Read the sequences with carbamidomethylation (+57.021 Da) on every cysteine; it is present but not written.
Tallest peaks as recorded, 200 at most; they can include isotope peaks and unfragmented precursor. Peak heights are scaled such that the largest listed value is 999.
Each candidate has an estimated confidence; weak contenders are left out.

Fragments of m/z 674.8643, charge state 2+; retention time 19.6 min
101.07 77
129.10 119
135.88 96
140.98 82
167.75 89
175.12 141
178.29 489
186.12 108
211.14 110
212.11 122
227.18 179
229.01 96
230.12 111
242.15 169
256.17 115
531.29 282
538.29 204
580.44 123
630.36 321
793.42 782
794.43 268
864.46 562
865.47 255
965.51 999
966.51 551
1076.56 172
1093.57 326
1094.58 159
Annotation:
  175.12 y1
  531.29 y4
  630.36 y5
  793.42 y6
  864.46 y7
  965.51 y8
  1093.57 y9
  256.17 b3
  538.29 y9-H2O++
  212.11 internal QT-H2O
  230.12 internal QT
  242.15 internal LQ
  101.07 immonium Q
  794.43 y6 M+1
  865.47 y7 M+1
  966.51 y8 M+1
  1094.58 y9 M+1
Candidate peptides:
1. AALQTAYVEVQR, confident
Modified residues: none; Calculated monoisotopic mass: 1347.7147 Da; Precursor mass error: -0.5 ppm; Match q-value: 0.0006; Protein: Zinc finger protein 106 (ZNF106, Q9H2Y7); Location: 1079-1090; Organism: Homo sapiens; Precursor neutral mass: 1347.714 Da; Residues the ladder does not order: A1-L3, E9-Q11

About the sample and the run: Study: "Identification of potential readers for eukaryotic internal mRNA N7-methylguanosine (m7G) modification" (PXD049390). The biological material was derived from Homo sapiens. Sample conditions: strain: HepG2; material: cell lysate; extract: biotinylated RNA probe streptavidin pull-down; fraction: gel band 01. Protease used: trypsin. Measurements were performed with Orbitrap Fusion Lumos as the instrument.